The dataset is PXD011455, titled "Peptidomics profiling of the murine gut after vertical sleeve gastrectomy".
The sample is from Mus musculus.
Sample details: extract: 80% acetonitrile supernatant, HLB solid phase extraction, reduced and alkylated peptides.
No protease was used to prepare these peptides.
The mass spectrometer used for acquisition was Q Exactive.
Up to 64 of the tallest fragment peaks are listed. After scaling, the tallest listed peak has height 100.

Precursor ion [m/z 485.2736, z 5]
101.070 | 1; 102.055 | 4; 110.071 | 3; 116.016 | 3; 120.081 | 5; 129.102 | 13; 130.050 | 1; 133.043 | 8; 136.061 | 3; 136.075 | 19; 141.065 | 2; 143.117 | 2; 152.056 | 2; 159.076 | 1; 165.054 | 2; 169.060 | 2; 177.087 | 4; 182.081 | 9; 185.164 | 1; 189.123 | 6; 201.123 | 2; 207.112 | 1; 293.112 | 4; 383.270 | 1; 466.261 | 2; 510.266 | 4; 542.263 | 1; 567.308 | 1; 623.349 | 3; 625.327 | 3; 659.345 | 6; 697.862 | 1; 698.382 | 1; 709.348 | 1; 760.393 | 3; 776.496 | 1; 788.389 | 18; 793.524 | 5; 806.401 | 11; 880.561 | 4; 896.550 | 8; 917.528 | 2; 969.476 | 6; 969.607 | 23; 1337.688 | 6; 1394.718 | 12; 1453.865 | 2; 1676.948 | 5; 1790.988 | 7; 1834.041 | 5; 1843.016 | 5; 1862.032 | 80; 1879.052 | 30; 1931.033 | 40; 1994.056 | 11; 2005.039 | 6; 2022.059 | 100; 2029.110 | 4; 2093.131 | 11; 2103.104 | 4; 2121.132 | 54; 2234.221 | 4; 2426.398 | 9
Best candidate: KFFSRRAEEKIKGVGGAC(cam)VLVA
Estimated probability: 0.90
Modified residues: carbamidomethylation on C18
Elemental formula: C108H180N32O29S
Mass error: +0.1 ppm
Backbone bonds with an ion: 7 of 21
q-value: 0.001
Protein: Large ribosomal subunit protein uL15 (Rpl27a, P14115)
Position in protein: 127-148
Organism: Mus musculus
Annotation: 102.055 imm(E), 120.081 imm(F), 133.043 imm(C(cam)), 189.123 y2, 510.266 b4, 1676.948 b14, 1790.988 b16, 1834.041 a17, 1862.032 b17, 1994.056 a18, 2005.039 b18-NH3, 2022.059 b18, 2093.131 a19, 2103.104 b19-H2O, 2121.132 b19, 2234.221 b20